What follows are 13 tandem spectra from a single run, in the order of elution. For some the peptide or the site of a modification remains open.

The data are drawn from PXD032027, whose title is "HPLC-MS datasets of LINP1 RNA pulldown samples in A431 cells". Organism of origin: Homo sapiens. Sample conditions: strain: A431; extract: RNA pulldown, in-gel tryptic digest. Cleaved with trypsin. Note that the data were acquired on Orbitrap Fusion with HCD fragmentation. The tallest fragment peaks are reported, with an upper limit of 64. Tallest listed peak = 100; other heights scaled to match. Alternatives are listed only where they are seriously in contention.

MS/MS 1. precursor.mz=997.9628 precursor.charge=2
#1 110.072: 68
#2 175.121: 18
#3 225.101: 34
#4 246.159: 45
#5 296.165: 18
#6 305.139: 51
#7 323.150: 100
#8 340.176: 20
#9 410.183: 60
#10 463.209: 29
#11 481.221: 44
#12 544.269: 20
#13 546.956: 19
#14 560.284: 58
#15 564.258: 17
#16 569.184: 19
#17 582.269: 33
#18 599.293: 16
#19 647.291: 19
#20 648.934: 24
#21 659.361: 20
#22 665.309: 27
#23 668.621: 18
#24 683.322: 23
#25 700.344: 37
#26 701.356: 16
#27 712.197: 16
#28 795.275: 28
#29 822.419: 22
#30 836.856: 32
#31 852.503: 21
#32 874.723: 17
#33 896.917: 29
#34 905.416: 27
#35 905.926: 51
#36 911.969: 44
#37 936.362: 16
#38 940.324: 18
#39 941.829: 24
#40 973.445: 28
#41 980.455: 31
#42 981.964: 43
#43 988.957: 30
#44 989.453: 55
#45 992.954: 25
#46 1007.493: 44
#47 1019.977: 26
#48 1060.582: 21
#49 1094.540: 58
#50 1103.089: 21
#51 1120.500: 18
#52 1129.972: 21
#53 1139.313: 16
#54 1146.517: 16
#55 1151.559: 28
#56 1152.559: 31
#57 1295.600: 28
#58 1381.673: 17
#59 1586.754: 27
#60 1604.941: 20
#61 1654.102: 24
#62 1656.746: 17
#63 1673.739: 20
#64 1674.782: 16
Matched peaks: no ion series assigned
Sequence: no peptide assigned
Observed mass: 1993.911 Da

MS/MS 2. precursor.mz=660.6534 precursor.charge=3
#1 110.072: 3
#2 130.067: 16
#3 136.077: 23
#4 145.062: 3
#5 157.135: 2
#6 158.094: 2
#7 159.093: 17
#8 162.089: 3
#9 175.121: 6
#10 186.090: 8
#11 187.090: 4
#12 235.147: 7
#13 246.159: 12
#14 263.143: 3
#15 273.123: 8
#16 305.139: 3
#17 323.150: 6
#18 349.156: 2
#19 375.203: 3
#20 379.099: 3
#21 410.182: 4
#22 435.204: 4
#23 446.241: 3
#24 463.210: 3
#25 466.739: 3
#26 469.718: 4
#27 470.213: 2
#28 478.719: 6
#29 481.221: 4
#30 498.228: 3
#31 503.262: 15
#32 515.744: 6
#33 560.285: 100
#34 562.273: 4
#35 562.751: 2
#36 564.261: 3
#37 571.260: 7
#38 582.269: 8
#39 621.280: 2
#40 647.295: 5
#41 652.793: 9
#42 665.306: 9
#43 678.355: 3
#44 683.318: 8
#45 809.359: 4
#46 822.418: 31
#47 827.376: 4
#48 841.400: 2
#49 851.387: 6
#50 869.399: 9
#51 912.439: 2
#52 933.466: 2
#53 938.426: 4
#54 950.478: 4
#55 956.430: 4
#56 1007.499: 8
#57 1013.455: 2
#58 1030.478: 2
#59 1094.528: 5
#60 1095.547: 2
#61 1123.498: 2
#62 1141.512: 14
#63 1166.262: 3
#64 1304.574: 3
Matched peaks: no ion series assigned
Sequence: unassigned
Observed mass: 1978.938 Da

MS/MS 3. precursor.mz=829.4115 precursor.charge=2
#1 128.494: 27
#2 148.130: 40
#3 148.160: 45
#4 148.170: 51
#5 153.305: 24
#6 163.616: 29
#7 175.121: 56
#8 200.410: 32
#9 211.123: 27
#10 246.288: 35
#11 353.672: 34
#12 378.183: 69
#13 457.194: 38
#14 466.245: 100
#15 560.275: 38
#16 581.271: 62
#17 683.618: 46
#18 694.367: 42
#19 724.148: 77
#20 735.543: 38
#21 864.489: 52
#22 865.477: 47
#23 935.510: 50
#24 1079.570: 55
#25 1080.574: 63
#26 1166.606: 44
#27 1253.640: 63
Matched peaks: no ion series assigned
Sequence: no peptide assigned
Observed mass: 1656.808 Da

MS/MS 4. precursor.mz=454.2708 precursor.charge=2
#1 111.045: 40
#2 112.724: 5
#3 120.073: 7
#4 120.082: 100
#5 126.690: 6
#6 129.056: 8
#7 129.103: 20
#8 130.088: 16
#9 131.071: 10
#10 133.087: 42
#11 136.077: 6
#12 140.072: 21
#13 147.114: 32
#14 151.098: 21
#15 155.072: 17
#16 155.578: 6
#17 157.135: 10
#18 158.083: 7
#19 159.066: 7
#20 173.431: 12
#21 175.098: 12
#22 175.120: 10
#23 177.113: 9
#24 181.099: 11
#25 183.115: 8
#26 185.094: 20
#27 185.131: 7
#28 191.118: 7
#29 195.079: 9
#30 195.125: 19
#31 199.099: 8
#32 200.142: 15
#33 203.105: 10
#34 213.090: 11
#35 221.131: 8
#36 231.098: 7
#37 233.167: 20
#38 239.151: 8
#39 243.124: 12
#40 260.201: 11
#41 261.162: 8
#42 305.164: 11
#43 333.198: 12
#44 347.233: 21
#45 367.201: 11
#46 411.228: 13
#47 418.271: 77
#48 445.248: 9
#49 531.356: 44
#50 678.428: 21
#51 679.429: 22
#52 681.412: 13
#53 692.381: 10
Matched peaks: 147.114 y1 +K, 260.201 y2 +L, 347.233 y3 +S, 418.271 y4 +A, 678.428 y6 +LF, 129.103 y1-H2O, 130.088 y1-NH3, 213.090 b2-NH3, 120.082 Imm-F
Sequence: QTLFASLK
Confidence: strong
Monoisotopic mass: 906.5175 Da
Bonds covered: 5 of 7
From protein: Isoform A-USO of Voltage-gated inwardly rectifying potassium channel KCNH2 (KCNH2, Q12809-5)
Observed mass: 906.527 Da

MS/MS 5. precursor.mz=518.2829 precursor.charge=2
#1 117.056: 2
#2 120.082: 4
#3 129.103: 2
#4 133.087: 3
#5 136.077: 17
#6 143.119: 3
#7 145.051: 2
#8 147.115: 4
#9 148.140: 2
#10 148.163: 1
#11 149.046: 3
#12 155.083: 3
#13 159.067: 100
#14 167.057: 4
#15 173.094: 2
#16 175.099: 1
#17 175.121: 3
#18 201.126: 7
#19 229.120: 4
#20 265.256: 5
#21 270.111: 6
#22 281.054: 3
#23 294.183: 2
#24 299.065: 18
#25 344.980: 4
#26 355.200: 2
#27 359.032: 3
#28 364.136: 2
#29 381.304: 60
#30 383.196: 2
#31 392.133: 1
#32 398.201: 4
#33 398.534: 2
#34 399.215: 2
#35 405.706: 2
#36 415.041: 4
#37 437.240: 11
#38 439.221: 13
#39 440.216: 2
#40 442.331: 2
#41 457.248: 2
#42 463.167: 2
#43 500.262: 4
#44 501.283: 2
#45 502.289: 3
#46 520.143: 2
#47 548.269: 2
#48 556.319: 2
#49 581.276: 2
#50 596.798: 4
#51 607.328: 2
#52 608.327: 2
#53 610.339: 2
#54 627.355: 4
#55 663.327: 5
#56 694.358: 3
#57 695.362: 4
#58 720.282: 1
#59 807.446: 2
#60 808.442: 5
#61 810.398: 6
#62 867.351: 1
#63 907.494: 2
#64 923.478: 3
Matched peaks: no ion series assigned
Sequence: no peptide assigned
Observed mass: 1034.551 Da

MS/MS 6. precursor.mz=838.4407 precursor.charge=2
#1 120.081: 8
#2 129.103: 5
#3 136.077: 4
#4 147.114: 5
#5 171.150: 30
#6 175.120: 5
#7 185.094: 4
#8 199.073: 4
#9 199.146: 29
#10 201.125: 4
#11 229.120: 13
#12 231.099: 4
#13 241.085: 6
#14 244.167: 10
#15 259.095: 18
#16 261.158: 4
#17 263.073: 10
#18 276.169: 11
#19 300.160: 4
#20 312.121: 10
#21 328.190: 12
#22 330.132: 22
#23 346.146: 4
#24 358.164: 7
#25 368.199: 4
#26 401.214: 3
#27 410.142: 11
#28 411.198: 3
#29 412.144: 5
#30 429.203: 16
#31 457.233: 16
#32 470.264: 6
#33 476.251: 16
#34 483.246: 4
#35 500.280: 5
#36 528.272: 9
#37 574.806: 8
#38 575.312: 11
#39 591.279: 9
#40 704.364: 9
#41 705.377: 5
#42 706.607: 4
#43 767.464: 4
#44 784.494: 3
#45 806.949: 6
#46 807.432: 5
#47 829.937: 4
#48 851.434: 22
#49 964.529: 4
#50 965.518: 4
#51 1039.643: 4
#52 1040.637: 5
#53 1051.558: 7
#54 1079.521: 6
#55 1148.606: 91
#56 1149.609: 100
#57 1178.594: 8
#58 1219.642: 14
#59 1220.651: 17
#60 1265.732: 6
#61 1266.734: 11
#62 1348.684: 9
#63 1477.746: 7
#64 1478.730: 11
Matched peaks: 175.120 y1 +R, 276.169 y2 +T, 476.251 y4 +AE, 591.279 y5 +D, 704.364 y6 +L, 851.434 y7 +F, 964.529 y8 +I, 1051.558 y9 +S, 1148.606 y10 +P, 574.806 y10 2+, 1219.642 y11 +A, 1348.684 y12 +E, 1477.746 y13 +E, 199.146 b2 +VV, 328.190 b3 +E, 457.233 b4 +E, 528.272 b5 +A, 807.432 b8-H2O, 171.150 a2, 500.280 a5, 185.094 int. PS, 201.125 int. SI, 229.120 int. VE, 231.099 int. ET, 241.085 int. EE-H2O, 259.095 int. EE, 300.160 int. LDA, 312.121 int. EEA-H2O, 330.132 int. EEA, 358.164 int. VEE, 429.203 int. VEEA, 120.081 Imm-F, 575.312 y10 2+ isotope, 1149.609 y10 isotope, 1220.651 y11 isotope
Sequence: VVEEAPSIFLDAETR
Confidence: very strong
Monoisotopic mass: 1674.8465 Da
Bonds covered: 12 of 14
From protein: Propionyl-CoA carboxylase alpha chain, mitochondrial (PCCA, P05165)
Observed mass: 1674.867 Da

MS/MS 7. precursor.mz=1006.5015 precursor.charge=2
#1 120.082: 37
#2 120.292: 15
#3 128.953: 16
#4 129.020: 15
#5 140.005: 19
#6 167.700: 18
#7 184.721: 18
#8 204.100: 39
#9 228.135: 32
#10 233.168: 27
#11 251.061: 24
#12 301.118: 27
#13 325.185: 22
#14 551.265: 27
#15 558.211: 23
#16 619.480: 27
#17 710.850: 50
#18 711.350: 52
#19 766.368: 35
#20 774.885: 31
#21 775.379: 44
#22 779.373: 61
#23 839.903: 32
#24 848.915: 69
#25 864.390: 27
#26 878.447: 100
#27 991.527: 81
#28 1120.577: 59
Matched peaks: no ion series assigned
Sequence: no reliable match
Observed mass: 2010.988 Da

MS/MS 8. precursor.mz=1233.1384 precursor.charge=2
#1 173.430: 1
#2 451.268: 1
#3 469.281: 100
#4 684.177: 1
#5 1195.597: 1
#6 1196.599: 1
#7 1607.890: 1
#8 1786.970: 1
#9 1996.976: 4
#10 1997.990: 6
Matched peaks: 1996.976 y17, 469.281 b4, 451.268 b4-H2O, 1997.990 y17 isotope
Sequence: IQVQQPNMIKVYNQFMGGVDR
Confidence: weak
Observed mass: 2464.262 Da

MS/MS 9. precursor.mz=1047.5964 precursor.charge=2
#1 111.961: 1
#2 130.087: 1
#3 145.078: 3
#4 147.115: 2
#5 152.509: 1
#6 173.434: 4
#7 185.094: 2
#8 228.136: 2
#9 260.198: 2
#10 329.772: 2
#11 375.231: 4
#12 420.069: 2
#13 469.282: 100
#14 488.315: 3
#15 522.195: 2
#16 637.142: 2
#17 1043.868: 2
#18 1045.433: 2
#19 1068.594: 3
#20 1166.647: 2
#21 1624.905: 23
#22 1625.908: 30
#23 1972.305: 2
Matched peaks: 147.115 y1 +K, 260.198 y2 +L, 375.231 y3 +D, 1625.908 y14, 228.136 b2 +NI, 469.282 b4 +QL, 130.087 y1-NH3
Sequence: NIQLPPLAFRQLEQADLK
Confidence: strong
Monoisotopic mass: 2093.1633 Da
Bonds covered: 5 of 17
From protein: Isoform 7 of 3',5'-cyclic-AMP phosphodiesterase 4D (PDE4D, Q08499-11)
Observed mass: 2093.178 Da

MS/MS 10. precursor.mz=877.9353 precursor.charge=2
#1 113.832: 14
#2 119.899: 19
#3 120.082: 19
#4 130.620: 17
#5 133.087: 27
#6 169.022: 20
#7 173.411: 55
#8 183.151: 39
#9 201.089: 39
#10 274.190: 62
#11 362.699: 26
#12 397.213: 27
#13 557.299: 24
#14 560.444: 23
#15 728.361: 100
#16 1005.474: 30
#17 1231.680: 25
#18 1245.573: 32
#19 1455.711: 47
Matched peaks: no ion series assigned
Sequence: unassigned
Observed mass: 1753.856 Da

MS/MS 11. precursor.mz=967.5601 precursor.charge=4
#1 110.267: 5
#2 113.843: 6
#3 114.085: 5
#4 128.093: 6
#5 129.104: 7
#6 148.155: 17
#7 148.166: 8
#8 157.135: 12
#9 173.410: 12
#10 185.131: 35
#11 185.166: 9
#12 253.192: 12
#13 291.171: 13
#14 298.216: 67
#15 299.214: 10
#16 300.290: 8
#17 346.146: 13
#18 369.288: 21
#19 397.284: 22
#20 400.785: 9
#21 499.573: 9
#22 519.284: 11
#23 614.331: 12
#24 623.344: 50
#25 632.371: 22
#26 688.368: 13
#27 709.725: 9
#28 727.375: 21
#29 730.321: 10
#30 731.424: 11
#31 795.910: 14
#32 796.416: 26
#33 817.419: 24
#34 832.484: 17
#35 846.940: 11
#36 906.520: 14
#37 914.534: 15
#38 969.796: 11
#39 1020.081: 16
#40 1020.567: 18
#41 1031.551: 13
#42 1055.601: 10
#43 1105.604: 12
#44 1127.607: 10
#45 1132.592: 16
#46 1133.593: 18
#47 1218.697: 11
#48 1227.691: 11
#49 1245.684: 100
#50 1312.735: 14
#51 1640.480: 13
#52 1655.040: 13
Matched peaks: no ion series assigned
Sequence: unidentified
Observed mass: 3866.211 Da

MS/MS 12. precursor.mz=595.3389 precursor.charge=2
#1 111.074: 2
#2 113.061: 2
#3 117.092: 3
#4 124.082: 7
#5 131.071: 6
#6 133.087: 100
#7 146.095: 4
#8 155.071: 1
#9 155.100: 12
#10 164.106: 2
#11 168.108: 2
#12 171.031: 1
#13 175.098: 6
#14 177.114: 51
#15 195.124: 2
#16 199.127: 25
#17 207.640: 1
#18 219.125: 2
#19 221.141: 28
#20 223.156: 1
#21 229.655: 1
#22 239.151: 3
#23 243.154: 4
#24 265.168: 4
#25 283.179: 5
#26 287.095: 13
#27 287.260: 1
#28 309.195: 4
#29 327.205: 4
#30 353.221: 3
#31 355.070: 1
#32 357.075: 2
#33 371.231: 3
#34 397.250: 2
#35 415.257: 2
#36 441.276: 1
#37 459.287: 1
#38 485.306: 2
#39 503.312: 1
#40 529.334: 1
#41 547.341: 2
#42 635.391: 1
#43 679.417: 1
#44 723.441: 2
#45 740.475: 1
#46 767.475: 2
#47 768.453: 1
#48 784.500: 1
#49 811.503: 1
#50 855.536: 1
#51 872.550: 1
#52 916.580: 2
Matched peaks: no ion series assigned
Sequence: unidentified
Observed mass: 1188.663 Da

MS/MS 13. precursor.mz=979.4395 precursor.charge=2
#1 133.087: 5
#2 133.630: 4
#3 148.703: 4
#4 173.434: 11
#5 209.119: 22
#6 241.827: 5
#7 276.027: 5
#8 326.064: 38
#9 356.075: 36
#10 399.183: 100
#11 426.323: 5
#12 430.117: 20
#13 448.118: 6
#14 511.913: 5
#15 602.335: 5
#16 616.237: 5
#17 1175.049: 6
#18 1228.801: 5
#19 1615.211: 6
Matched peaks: no ion series assigned
Sequence: not identified
Observed mass: 1956.864 Da